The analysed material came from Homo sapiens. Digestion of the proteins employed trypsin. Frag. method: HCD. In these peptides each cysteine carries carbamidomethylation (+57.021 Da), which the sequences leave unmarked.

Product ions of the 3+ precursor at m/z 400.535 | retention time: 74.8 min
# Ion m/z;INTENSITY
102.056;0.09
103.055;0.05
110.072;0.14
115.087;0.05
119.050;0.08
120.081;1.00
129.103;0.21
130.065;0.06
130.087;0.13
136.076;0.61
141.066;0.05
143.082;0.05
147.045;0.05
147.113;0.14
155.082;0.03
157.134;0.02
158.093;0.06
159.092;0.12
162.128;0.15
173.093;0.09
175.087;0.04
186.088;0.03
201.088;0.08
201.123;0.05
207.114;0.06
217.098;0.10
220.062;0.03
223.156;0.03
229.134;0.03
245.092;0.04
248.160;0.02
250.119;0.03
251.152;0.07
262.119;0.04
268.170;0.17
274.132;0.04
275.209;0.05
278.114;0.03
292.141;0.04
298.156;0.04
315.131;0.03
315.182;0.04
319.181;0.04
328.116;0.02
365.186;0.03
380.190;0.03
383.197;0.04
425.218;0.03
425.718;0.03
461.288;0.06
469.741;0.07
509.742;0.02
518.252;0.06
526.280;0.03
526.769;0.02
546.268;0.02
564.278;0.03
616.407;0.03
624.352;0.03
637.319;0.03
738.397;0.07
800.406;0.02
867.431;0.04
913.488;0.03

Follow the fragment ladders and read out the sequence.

Precursor m/z = 400.535, charge = 3+, neutral mass = 1198.583 Da.

The y-ion series, read from the C-terminus, with a start of 19.018 (water plus a proton):
y1 147.113: +128.095 = K
y2 275.209: +128.096 = K
y3 461.288: +186.079 = W
y4 624.352: +163.064 = Y
y5 738.397: +114.045 = N
y6 867.431: +129.034 = E
Last y -> MH+ (whole peptide): 332.16 = residues left unassigned

Result: [gap 332.16]ENYWKK, incomplete where a mass is shown.

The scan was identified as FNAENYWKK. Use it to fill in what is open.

FNA weighs 332.148, for the gap of 332.16.
Its calculated mass is 1198.577 Da, and the precursor gives 1198.583.

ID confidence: 0.99
Fragment matches:
- F immonium, 120.08
- Y immonium, 136.08
- y1-H2O, 129.10
- y1, 147.11
- y1-NH3, 130.09
- W immonium, 159.09
- int. AE-CO, 173.09
- E immonium, 102.06
- int. AE, 201.09
- y5, 738.40
- y7^2, 469.74
- int. NA-CO, 158.09
- y8-NH3^2, 518.25
- y3, 461.29
- y2, 275.21
- y6, 867.43
- int. WK, 315.18
- b2-NH3, 245.09
- b2, 262.12
- int. NA, 186.09
- int. NAE, 315.13
- int. NY-CO, 250.12
- int. NY, 278.11
- y6-H2O^2, 425.22
- y4, 624.35
- y8^2, 526.77